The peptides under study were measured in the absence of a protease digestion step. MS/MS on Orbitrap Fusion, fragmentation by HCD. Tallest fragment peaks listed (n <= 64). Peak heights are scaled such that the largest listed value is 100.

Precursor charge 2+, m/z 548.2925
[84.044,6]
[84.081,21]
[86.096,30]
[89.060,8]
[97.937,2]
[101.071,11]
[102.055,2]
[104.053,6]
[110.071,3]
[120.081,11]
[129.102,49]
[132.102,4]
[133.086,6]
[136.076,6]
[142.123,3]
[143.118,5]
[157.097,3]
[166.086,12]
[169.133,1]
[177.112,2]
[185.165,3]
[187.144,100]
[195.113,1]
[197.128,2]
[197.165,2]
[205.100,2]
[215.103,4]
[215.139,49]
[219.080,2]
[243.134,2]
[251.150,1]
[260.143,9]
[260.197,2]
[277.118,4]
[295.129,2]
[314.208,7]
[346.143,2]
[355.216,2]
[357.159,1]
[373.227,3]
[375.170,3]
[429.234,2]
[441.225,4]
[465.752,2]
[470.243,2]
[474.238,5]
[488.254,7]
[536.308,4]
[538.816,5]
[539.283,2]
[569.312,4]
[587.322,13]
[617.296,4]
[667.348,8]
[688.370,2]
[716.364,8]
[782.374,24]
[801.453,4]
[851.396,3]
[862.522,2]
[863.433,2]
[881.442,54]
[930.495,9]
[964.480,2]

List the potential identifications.
TLVDMKIEF 99%

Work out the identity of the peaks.
mz,ion
166.086,y1+
295.129,y2+
536.308,y4+
667.348,y5+
782.374,y6+
881.442,y7+
441.225,y7++
215.139,b2+
314.208,b3+
429.234,b4+
688.370,b6+
801.453,b7+
930.495,b8+
465.752,b8++
277.118,y2-H2O+
260.143,y4-NH3++
863.433,y7-H2O+
197.128,b2-H2O+
187.144,a2+
539.283,prec-H2O++
215.103,VD internal
243.134,IE internal
346.143,VDM internal
373.227,MKI internal
375.170,DMK internal
474.238,VDMK internal
488.254,DMKI internal
84.044,immonium E-H2O
84.081,immonium K-NH3
86.096,immonium L/I
102.055,immonium E
104.053,immonium M
120.081,immonium F